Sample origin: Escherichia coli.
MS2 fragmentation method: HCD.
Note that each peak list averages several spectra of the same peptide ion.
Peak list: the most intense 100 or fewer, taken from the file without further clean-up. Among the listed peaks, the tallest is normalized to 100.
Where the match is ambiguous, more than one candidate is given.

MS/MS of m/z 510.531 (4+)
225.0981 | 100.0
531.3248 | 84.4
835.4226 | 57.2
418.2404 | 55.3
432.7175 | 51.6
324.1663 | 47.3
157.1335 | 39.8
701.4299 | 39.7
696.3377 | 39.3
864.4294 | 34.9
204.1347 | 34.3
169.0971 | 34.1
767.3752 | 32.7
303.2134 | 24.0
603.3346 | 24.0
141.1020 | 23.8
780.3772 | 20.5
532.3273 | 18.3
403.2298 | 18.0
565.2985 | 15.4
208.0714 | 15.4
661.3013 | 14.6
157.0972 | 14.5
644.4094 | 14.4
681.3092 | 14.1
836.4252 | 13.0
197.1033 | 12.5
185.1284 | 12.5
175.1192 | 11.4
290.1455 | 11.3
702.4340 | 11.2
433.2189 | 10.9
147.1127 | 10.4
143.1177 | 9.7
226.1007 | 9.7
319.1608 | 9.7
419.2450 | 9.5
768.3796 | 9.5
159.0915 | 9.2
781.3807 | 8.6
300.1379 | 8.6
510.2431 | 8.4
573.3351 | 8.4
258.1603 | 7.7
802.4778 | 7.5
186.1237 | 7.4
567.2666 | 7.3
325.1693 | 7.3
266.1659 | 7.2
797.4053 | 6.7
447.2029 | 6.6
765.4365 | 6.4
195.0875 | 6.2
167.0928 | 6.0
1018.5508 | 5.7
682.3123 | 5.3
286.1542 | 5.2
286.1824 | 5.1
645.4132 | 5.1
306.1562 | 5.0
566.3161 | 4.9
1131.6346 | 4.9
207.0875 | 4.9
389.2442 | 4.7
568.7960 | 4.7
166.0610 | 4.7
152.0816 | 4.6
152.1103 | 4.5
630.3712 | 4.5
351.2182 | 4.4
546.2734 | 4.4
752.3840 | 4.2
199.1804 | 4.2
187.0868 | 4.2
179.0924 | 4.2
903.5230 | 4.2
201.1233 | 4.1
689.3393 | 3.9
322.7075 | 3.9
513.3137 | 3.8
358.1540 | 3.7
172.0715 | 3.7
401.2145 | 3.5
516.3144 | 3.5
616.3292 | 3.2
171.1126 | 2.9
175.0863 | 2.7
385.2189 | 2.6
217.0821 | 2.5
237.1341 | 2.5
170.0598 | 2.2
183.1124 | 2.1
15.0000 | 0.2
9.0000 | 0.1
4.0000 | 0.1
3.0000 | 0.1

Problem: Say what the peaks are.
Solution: 147.11 -> y1 +K, 303.21 -> y2 +R, 152.11 -> y2++, 418.24 -> y3 +D, 531.32 -> y4 +I, 266.17 -> y4++, 644.41 -> y5 +L, 322.71 -> y5++, 701.43 -> y6 +G, 351.22 -> y6++, 802.48 -> y7 +T, 903.52 -> y8 +T, 1018.55 -> y9 +D, 1131.63 -> y10 +L, 566.32 -> y10++, 630.37 -> y11++ +K, 765.44 -> y14++ +GNV, 225.10 -> b2 +SH, 324.17 -> b3 +V, 567.27 -> b5 +WG, 681.31 -> b6 +N, 780.38 -> b7 +V, 568.80 -> b10++ +KLD, 401.21 -> y3-NH3, 513.31 -> y4-H2O, 207.09 -> b2-H2O, 306.16 -> b3-H2O, 197.10 -> a2, 752.38 -> a7, 143.12 -> int(GL-CO), 171.11 -> int(GL), 172.07 -> int(GN), 217.08 -> int(DT), 237.13 -> int(HV), 258.16 -> int(VW-CO), 286.15 -> int(VW), 358.15 -> int(WGN), 385.22 -> int(IDR), 159.09 -> imm(W), 226.10 -> b2 M+1, 325.17 -> b3 M+1, 419.25 -> y3 M+1, 532.33 -> y4 M+1, 645.41 -> y5 M+1, 682.31 -> b6 M+1, 702.43 -> y6 M+1, 781.38 -> b7 M+1

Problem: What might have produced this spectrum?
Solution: SHVWGNVKLDTTGLIDRK (high)

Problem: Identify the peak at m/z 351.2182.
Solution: The ion observed at m/z 351.2182 is y6++. It represents the last 6 residues (GLIDRK), charge 2+.

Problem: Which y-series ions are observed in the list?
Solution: y1, y2, y3, y4, y5, y6, y7, y8, y9, y10, y11 and y14.

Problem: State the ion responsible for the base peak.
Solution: You are looking at b2 at m/z 225.0981, which corresponds to the first 2 residues (SH), charge 1+.